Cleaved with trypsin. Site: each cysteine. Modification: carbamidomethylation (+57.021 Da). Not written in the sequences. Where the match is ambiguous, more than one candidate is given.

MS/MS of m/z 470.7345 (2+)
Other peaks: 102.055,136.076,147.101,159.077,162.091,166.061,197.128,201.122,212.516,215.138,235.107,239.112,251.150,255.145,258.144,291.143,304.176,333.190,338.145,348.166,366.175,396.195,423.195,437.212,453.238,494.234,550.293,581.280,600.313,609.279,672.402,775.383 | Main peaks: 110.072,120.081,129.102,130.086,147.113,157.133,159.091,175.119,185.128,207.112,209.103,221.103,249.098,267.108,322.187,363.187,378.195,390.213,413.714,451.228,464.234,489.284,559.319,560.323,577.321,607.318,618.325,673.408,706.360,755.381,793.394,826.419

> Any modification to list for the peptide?
Modifications to report: none.

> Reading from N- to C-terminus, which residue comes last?
Residue: lysine (K).

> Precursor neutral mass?
939.454 Da, obtained as 2 × (m/z − 1.00728).

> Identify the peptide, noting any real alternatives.
FSELTSEK, probability 0.99

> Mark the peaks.
102.06,E immonium
120.08,F immonium
129.10,y1-H2O
130.09,y1-NH3
147.11,y1
207.11,a2
235.11,b2
258.14,y2-H2O
363.19,y3
464.23,y4
577.32,y5
706.36,y6
775.38,y7-H2O
793.39,y7
Probably co-isolated: LAHEVGWK [z=2] - b2 185.13, b3 322.19, y2 333.19, y3 390.21, b4 451.23, y4 489.28, b5 550.29, b6 607.32, y5 618.33, y6 755.38, y7 826.42